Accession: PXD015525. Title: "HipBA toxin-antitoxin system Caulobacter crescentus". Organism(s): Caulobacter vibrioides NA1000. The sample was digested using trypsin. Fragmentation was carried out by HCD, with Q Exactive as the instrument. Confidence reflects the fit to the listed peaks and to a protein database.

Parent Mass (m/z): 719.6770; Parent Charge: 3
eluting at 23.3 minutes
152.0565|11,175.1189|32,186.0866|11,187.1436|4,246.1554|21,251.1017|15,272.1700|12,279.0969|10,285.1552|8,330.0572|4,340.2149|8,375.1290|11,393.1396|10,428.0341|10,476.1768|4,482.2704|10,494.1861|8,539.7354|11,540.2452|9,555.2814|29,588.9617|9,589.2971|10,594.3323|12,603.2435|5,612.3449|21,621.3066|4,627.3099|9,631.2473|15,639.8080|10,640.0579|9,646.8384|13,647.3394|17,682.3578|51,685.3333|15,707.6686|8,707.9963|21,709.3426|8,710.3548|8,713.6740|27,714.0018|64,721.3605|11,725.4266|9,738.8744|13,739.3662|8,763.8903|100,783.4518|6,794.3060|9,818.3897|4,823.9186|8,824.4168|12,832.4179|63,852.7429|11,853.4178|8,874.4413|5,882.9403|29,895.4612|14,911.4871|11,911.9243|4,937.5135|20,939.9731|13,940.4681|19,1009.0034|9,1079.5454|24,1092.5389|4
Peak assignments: 175.1189 [y1+]; 685.3333 [y5+]; 895.4612 [y7+]; 1079.5454 [y9+]; 646.8384 [y11++]; 682.3578 [y12++]; 763.8903 [y13++]; 832.4179 [y14++]; 882.9403 [y15++]; 588.9617 [y15+++]; 939.9731 [y16++]; 279.0969 [b2+]; 393.1396 [b3+]; 494.1861 [b4+]; 631.2473 [b5+]; 794.3060 [b6+]; 539.7354 [b9++]; 818.3897 [b14++]; 874.4413 [y15-NH3++]; 375.1290 [b3-H2O+]; 476.1768 [b4-H2O+]; 251.1017 [a2+]; 713.6740 [precursor-H2O+++]; 714.0018 [precursor-NH3+++]; 589.2971 [y15+++ 13C]; 647.3394 [y11++ 13C]; 940.4681 [y16++ 13C]
Best hit: [Formyl]-SYNTHYAGRPSPLYFAER
Estimated confidence: 0.80
Runners-up: n/a